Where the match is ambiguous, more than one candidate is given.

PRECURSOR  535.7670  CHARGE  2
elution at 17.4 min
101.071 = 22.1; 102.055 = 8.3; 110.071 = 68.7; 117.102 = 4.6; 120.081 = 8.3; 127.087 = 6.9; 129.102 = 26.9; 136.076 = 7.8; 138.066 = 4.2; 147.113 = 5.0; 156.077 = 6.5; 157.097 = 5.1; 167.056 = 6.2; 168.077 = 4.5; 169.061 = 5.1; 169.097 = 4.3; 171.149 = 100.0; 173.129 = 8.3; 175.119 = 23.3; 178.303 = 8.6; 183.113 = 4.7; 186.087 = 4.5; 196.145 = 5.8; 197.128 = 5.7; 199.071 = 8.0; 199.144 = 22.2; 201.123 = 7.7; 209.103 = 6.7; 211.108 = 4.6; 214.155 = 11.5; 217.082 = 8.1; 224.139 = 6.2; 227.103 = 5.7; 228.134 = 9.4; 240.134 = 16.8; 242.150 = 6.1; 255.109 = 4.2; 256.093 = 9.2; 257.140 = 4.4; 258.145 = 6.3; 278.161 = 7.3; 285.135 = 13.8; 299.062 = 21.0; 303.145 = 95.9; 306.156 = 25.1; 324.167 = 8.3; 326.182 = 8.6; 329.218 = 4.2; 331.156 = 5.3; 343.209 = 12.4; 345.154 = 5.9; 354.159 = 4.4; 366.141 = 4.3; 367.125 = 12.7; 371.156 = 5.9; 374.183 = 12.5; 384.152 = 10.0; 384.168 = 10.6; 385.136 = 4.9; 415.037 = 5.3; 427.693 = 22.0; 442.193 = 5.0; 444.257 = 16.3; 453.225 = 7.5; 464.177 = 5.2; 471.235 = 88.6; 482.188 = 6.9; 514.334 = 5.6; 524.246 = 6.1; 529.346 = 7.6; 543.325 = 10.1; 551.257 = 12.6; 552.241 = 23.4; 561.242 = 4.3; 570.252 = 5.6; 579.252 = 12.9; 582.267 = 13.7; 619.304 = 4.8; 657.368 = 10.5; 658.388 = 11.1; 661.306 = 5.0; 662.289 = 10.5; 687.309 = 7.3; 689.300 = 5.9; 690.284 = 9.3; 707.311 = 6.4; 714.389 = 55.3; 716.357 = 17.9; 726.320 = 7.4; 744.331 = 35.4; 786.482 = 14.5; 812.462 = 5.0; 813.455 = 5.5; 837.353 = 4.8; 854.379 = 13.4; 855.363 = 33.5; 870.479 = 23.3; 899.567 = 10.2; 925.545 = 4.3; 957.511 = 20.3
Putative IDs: {"VVQGSEPAHF": "high, 99%"}
Formula: C48H71N13O15 | Theoretical neutral mass: 1069.5193 Da | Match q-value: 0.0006 | Protein: Gelsolin-like domain-containing protein (O3P69_013724, A0AAW0SQ84) | Residues: 539-548 | Protein's organism: Scylla paramamosain | Termini: one end was not made by the enzyme | Residues whose order the peaks leave open: S5-E6
Labelled peaks:
303.15	y2+
374.18	y3+
471.24	y4+
687.31	y6+
744.33	y7+
199.14	b2+
453.23	b9++
285.14	y2-H2O+
582.27	y5-H2O+
726.32	y7-H2O+
854.38	y8-H2O+
855.36	y8-NH3+
427.69	y8-H2O++
171.15	a2+
306.16	int PAH
371.16	int GSEP
101.07	immonium Q
102.06	immonium E
110.07	immonium H
120.08	immonium F

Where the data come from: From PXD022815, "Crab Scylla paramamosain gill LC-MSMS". Sample species: Scylla paramamosain. The proteins underwent trypsin digestion. Peptides were fragmented with HCD and the spectra were recorded on Orbitrap Fusion Lumos.